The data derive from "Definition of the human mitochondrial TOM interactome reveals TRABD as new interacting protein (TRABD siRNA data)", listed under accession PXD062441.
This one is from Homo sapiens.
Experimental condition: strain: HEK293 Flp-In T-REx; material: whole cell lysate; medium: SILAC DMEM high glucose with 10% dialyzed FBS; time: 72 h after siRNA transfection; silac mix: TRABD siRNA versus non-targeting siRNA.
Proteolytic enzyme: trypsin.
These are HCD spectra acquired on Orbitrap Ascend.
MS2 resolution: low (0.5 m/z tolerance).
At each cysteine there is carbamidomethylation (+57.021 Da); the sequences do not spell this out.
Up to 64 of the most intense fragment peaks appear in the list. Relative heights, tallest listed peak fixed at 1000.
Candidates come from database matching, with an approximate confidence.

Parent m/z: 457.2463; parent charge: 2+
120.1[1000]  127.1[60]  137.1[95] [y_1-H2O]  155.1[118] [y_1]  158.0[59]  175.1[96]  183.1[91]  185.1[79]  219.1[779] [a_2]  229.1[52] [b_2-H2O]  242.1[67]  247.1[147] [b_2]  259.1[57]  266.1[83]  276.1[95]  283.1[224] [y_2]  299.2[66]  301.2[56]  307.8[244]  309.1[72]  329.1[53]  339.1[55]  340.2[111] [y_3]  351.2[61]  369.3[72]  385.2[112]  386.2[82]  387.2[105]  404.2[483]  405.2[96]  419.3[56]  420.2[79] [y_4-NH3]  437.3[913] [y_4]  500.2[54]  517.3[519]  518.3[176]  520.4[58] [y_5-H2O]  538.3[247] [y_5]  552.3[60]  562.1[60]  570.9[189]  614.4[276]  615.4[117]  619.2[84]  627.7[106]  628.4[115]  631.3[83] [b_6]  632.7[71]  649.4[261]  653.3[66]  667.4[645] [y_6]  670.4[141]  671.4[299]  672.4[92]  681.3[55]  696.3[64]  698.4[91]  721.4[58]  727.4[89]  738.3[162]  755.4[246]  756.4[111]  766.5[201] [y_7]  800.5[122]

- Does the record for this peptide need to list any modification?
  Yes, the peptide is modified: a heavy SILAC label on K8.

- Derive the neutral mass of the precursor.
  Taking the proton mass 1.00728 off the m/z and then multiplying by 2 gives 912.478 Da.

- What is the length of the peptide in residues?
  The peptide has 8 residues.

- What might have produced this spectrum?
  FVETPGQK(+8)
Chance of being right: 0.99

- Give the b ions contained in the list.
  b2 and b6.